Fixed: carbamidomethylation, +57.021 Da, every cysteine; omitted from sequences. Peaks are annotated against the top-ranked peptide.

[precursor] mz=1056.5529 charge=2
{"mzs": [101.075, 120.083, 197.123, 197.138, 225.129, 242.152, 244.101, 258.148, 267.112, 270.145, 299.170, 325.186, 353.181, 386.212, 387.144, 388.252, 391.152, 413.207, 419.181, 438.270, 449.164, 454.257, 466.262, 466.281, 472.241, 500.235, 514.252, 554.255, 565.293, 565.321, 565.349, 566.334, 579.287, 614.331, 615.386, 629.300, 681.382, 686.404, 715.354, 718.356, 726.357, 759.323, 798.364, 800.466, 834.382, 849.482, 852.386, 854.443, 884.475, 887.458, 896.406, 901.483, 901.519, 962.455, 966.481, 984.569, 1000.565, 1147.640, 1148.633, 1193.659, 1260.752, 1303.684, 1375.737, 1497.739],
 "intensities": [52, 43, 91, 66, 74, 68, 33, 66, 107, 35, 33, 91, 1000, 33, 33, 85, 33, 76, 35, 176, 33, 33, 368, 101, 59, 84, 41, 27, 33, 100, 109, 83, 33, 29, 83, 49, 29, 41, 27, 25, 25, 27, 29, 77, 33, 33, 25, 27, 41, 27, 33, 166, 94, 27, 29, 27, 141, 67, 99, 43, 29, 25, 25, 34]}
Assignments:
m/z 388.252: y3
m/z 615.386: y5
m/z 686.404: y6
m/z 800.466: y7
m/z 901.519: y8
m/z 1000.565: y9
m/z 1147.640: y10
m/z 1260.752: y11
m/z 1375.737: y12
m/z 353.181: b3
m/z 466.262: b4
m/z 1497.739: b14
m/z 258.148: y2-NH3
m/z 884.475: y8-NH3
m/z 565.321: y10-H2O++
m/z 834.382: b8-H2O
m/z 197.123: a2
m/z 325.186: a3
m/z 438.270: a4
m/z 299.170: int. ANI
m/z 120.083: imm F
Assignment: (pyro)-QIQLVGDDLFVTNANILQK
Certainty: low
Lower-ranked matches: (pyro)-QIQLVGDDLFVTNANLLQK - low
The I/L forms fit the peaks equally well.
Observed mass: 2111.091 Da

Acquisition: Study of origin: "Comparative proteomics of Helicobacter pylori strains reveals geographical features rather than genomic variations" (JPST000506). Bacterial cell lysates digested with trypsin, with phosphopeptide analysis; LC-MS/MS on Q Exactive and TripleTOF 5600 instruments. Experimental condition: organism: Helicobacter pylori. Digest: trypsin.